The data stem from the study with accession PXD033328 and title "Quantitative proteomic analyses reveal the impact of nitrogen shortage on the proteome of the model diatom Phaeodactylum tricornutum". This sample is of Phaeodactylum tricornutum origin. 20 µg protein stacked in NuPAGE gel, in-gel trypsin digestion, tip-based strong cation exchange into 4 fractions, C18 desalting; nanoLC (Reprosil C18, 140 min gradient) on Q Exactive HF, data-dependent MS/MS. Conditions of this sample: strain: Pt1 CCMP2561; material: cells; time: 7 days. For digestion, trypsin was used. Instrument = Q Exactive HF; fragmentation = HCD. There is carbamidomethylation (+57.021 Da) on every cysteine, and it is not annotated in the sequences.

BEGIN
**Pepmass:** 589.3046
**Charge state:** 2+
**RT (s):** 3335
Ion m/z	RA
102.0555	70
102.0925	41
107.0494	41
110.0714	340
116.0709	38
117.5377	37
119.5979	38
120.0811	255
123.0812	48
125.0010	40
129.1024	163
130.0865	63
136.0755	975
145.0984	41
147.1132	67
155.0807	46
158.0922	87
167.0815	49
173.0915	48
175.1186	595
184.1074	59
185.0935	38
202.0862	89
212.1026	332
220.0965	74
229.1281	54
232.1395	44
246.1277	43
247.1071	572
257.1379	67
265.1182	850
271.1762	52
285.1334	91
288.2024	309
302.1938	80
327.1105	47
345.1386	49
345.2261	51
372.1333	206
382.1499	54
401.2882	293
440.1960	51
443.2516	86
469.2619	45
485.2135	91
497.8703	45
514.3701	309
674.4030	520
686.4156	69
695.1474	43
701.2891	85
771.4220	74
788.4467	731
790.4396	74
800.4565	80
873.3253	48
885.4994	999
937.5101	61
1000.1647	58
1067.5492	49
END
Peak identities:
885.4994,y7
136.0755,imm(Y)
265.1182,a2
788.4467,y6
175.1186,y1
674.4030,y5
212.1026,PN internal
514.3701,y4
288.2024,y2
401.2882,y3
372.1333,PNC internal
158.0922,y1-NH3
443.2516,y7++
771.4220,y6-NH3
102.0555,a1
184.1074,PN-CO internal
271.1762,y2-NH3
Best candidate: EYPNCLILR [confident]
Mods: only the fixed ones
Theoretical neutral mass: 1176.5961 Da
Share of listed intensity explained: 65%
Backbone bonds with an ion: 7 of 8
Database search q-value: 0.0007
Protein: RmlD-like substrate binding domain-containing protein (PHATRDRAFT_23281, B7GAV2)
Protein positions: 147-155
Taxon: Phaeodactylum tricornutum
Precursor neutral mass: 1176.595 Da